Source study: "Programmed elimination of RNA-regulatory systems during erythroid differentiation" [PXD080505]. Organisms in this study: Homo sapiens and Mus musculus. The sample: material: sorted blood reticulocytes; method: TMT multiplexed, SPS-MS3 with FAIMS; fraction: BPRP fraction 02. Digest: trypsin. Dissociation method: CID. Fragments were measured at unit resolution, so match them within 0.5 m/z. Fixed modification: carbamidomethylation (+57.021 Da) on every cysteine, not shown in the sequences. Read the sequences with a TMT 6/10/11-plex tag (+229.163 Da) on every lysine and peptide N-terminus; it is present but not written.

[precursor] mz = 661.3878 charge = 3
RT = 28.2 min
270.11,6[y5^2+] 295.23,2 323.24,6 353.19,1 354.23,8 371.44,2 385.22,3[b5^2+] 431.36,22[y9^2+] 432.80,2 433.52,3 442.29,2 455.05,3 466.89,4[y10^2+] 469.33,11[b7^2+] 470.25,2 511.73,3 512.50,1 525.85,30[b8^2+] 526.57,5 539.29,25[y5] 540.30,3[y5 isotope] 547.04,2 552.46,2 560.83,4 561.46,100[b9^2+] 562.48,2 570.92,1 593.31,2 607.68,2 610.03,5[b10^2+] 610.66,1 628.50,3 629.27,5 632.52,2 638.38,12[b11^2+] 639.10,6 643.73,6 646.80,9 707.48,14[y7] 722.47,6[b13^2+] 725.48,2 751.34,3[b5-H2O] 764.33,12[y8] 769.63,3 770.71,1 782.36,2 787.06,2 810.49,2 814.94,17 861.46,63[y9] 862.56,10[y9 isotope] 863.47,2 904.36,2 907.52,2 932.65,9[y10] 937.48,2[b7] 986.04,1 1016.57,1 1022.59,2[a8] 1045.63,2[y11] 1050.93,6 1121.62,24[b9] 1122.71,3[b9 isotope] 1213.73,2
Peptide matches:
#1 RGQPTPALAPGPAPAPVR 0.99
PTMs: only the fixed ones; Monoisotopic mass: 1981.1424 Da; Mass error: -0.4 ppm; Cleavages seen: 7 of 17; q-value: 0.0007; Taxon: Mus musculus; Measured neutral mass: 1981.142 Da; Stretches of unproven order: R1-T5, P6-A7, P12-A13, P14-R18